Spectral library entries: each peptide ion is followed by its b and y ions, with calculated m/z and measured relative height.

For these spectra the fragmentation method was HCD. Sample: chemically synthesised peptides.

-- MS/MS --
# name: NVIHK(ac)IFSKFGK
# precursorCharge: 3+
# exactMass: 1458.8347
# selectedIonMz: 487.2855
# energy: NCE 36
# m/e,norm. int. %,assignment
147.11,14,y1
204.13,44,y2
214.12,38,b2
327.20,3,b3
351.20,70,y3
464.26,8,b4
479.30,18,y4
498.80,11,y8^2
566.33,47,y5
567.33,100,y9^2
623.87,25,y10^2
628.86,38,b10^2
634.37,17,b5
713.40,62,y6
747.45,9,b6
826.48,52,y7
996.59,49,y8
1133.65,3,y9

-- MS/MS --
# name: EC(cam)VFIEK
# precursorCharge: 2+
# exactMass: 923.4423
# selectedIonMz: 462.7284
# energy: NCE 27
# m/e,norm. int. %,assignment
147.11,19,y1
276.16,44,y2
290.08,11,b2
318.19,3,y5^2
389.15,3,b3
389.24,42,y3
398.21,8,y6^2
536.31,100,y4
635.38,68,y5
795.41,8,y6

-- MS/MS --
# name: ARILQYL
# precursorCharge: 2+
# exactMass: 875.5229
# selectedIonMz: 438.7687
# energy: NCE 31
# m/e,norm. int. %,assignment
132.10,31,y1
228.15,9,b2
291.69,4,b5^2
295.17,20,y2
341.23,9,b3
454.31,37,b4
582.37,100,b5
745.44,28,b6

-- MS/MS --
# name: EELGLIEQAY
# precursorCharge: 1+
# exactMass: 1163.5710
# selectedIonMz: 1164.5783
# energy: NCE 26
# m/e,norm. int. %,assignment
182.08,4,y1
253.12,7,y2
259.09,6,b2
372.18,12,b3
381.18,15,y3
429.20,23,b4
510.22,16,y4
542.28,100,b5
623.30,18,y5
655.37,70,b6
736.39,4,y6
784.41,42,b7
793.41,10,y7
906.49,17,y8
912.47,39,b8
983.50,71,b9

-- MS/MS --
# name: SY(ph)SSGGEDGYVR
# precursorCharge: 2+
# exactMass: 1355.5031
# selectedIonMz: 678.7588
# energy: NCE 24
# m/e,norm. int. %,assignment
175.12,13,y1
274.19,11,y2
331.07,92,b2
418.10,35,b3
437.25,3,y3
494.27,15,y4
505.13,13,b4
513.73,3,y10^2
562.15,5,b5
609.30,20,y5
619.18,2,b6
635.24,4,y11^2
738.34,9,y6
748.22,6,b7
795.36,23,y7
852.38,48,y8
863.25,5,b8
939.42,44,y9
1026.45,100,y10
1083.33,4,b10
1182.40,5,b11

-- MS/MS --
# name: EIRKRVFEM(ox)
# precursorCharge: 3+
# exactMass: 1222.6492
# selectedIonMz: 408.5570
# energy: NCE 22
# m/e,norm. int. %,assignment
166.05,24,y1
295.10,1,y2
342.22,2,b5^2
391.75,2,b6^2
465.29,16,b7^2
491.27,2,y7^2
529.81,100,b8^2

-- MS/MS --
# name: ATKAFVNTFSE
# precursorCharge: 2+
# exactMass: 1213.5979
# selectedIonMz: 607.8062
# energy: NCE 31
# m/e,norm. int. %,assignment
148.06,39,y1
173.09,9,b2
235.09,100,y2
301.19,4,b3
366.71,4,b7^2
372.22,11,b4
382.16,13,y3
417.23,11,b8^2
483.21,3,y4
519.29,14,b5
534.28,4,b10^2
597.25,3,y5
618.36,20,b6
696.32,2,y6
732.40,11,b7
833.45,23,b8
980.52,8,b9
1042.52,3,y9
1067.55,3,b10

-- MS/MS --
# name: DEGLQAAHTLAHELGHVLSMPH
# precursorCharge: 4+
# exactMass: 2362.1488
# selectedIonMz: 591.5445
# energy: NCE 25
# m/e,norm. int. %,assignment
156.08,6,y1
245.08,29,b2
253.13,6,y2
302.10,14,b3
415.18,4,b4
471.20,4,y4
560.28,4,y10^2
560.94,6,b16^3
583.97,6,y16^3
584.29,10,y5
593.96,4,b17^3
607.65,16,y17^3
628.81,2,y11^2
650.33,29,y18^3
664.33,4,y12^2
683.35,4,y6
688.03,6,y19^3
707.03,100,y20^3
750.05,2,y21^3
771.40,2,y14^2
840.91,6,b16^2

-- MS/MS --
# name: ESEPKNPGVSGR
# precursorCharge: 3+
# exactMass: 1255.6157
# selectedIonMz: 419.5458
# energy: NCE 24
# m/e,norm. int. %,assignment
160.09,4,y3^2
175.12,4,y1
209.62,4,y4^2
217.08,4,b2
232.14,10,y2
286.66,61,y6^2
319.17,100,y3
346.12,1,b3
407.73,7,y8^2
418.24,59,y4
420.20,3,b8^2
456.26,64,y9^2
475.26,34,y5
520.78,3,y10^2
564.29,8,y11^2
571.27,2,b5
572.32,27,y6
685.32,6,b6
686.36,13,y7
839.39,5,b8

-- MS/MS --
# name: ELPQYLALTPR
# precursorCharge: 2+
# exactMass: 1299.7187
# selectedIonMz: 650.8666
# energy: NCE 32
# m/e,norm. int. %,assignment
175.12,3,y1
243.13,6,b2
272.17,11,y2
373.22,17,y3
481.28,2,y8^2
486.30,17,y4
529.80,89,y9^2
557.34,47,y5
631.31,2,b5
670.42,48,y6
833.49,100,y7
961.55,26,y8
1058.60,51,y9

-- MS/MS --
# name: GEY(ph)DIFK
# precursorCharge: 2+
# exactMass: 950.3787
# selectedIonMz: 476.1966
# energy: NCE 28
# m/e,norm. int. %,assignment
147.11,80,y1
187.07,35,b2
294.18,78,y2
407.27,18,y3
430.10,13,b3
447.69,6,y6^2
522.29,13,y4
545.13,36,b4
658.21,6,b5
765.32,100,y5

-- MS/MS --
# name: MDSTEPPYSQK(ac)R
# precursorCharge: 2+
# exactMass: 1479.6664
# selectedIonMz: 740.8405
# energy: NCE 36
# m/e,norm. int. %,assignment
175.12,4,y1
247.07,16,b2
334.11,4,b3
345.22,2,y2
410.72,17,y6^2
459.25,36,y7^2
473.28,2,y3
560.32,12,y4
723.38,10,y5
820.43,32,y6
917.48,100,y7
1046.53,6,y8
1147.57,2,y9
1234.61,3,y10

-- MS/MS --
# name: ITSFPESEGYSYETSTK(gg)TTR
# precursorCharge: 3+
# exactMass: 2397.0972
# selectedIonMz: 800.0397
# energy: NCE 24
# m/e,norm. int. %,assignment
175.12,1,y1
215.14,13,b2
276.17,1,y2
302.17,3,b3
377.21,3,y3
404.22,1,y6^2
449.24,3,b4
454.74,2,y7^2
519.26,1,y8^2
619.35,2,y4
644.31,1,y10^2
720.40,3,y5
754.35,2,y12^2
807.43,6,y6
862.39,5,y14^2
908.48,9,y7
926.91,3,y15^2
975.44,100,y16^2
1037.52,7,y8
1048.97,11,y17^2
1092.49,26,y18^2
1143.01,7,y19^2
1287.62,6,y10
1507.70,2,y12